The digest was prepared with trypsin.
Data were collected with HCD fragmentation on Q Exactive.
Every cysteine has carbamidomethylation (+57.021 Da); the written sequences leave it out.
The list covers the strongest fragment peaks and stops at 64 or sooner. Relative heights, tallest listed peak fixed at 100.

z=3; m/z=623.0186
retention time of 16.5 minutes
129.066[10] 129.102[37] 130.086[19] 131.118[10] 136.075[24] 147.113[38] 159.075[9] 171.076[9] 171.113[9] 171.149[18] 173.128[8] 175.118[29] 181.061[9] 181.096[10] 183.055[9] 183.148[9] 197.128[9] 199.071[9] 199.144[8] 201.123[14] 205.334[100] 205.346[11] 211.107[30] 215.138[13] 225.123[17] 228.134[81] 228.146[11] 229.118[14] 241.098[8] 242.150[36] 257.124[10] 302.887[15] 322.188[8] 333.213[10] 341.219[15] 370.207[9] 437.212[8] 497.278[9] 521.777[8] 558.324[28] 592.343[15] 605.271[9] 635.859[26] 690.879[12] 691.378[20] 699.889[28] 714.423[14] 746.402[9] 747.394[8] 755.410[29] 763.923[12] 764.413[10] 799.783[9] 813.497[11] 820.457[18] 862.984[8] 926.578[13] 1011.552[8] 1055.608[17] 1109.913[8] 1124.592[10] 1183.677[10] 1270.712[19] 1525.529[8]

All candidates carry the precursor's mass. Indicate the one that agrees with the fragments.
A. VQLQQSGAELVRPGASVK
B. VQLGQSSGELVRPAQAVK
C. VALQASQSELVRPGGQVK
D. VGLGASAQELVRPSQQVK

It's A: VQLQQSGAELVRPGASVK.

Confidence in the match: 99%
Peak labels:
m/z 228.134: b2
m/z 147.113: y1
m/z 129.102: y1-H2O
m/z 242.150: internal-QL
m/z 211.107: b2-NH3
m/z 755.410: y15-NH3++
m/z 699.889: y14++
m/z 558.324: y6
m/z 635.859: y13++
m/z 691.378: y14-NH3++
m/z 1270.712: y13
m/z 130.086: y1-NH3
m/z 820.457: y16++
m/z 341.219: b3
m/z 592.343: y12++
m/z 714.423: y7
m/z 926.578: y9
m/z 690.879: y14-H2O++
m/z 763.923: y15++
m/z 813.497: y8
m/z 1183.677: y12
m/z 129.066: internal-GA
m/z 257.124: internal-QQ
m/z 333.213: y3
m/z 159.075: internal-AS
m/z 370.207: internal-QLQ